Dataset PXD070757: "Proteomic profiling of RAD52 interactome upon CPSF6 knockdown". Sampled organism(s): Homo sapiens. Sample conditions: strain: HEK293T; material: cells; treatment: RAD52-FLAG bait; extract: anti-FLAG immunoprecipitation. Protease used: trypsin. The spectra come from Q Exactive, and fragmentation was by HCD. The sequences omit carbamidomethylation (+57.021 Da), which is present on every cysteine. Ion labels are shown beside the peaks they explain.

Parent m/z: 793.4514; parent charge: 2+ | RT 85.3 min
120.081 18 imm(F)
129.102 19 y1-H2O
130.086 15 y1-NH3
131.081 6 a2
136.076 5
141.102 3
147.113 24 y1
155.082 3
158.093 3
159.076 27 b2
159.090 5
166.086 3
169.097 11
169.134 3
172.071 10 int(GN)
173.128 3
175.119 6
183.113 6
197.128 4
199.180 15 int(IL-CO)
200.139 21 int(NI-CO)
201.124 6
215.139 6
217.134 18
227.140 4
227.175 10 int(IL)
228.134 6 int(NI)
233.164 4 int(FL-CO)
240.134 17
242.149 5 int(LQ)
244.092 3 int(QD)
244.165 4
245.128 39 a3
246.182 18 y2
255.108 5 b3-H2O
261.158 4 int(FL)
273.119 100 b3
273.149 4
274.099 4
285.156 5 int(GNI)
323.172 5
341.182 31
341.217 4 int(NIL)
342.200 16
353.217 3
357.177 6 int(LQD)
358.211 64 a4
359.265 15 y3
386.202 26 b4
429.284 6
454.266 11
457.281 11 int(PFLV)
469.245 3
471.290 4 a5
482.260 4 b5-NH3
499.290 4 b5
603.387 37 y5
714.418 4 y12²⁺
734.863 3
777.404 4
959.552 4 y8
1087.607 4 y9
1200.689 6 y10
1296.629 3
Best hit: TGNILQDLQPFLVK
Match confidence: 99%
Modifications: none
Elemental formula: C73H120N18O21
Monoisotopic mass: 1584.8875 Da
Error: +0.4 ppm
Intensity explained: 73%
Source protein: Bifunctional 3'-5' exonuclease/ATP-dependent helicase WRN (WRN, Q14191)
Measured neutral mass: 1584.888 Da
Stretches of unproven order: T1-G2, D7-Q9, P10-F11